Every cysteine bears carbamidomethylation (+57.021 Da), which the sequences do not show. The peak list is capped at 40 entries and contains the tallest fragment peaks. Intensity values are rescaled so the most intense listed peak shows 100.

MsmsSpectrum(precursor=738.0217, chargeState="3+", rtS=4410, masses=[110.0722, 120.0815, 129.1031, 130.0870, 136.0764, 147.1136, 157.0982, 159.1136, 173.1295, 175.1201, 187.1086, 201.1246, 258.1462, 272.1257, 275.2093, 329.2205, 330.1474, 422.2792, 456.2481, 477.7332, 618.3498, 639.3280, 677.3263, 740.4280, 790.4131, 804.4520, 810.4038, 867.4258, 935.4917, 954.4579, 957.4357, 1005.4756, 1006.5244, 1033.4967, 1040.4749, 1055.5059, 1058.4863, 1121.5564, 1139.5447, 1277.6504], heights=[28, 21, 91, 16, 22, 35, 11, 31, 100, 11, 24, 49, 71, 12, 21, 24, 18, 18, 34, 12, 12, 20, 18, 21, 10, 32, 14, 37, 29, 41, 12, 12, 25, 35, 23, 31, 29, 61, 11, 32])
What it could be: {"VSEELHFDTVTSGASDDFKK": 0.99}
Mods: none | Molecular formula: C96H146N24O36 | Monoisotopic mass: 2211.0332 Da | Mass error: +4.6 ppm | Intensity explained: 44% | Bond coverage: 10 of 19 | Protein: AAA family ATPase (AFG3, Q5AJC2) | Neutral mass: 2211.043 Da | Residues the ladder does not order: V1-S2, E3-D8, A14-D17
Marked peaks: 147.1136 (y1), 275.2093 (y2), 422.2792 (y3), 810.4038 (y7), 867.4258 (y8), 954.4579 (y9), 477.7332 (y9++), 1055.5059 (y10), 187.1086 (b2), 957.4357 (b8), 1058.4863 (b9), 129.1031 (y1-H2O), 130.0870 (y1-NH3), 677.3263 (b6-H2O), 1040.4749 (b9-H2O), 1139.5447 (b10-H2O), 159.1136 (a2), 110.0722 (Imm-H), 120.0815 (Imm-F)

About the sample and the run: Taxonomy: Candida albicans. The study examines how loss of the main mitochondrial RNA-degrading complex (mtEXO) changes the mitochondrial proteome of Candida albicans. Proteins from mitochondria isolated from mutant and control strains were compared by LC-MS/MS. The sample: material: isolated mitochondria; extract: FASP trypsin digest. The enzyme used for digestion was trypsin. Mass spectrometer LTQ Orbitrap Elite, fragmentation HCD.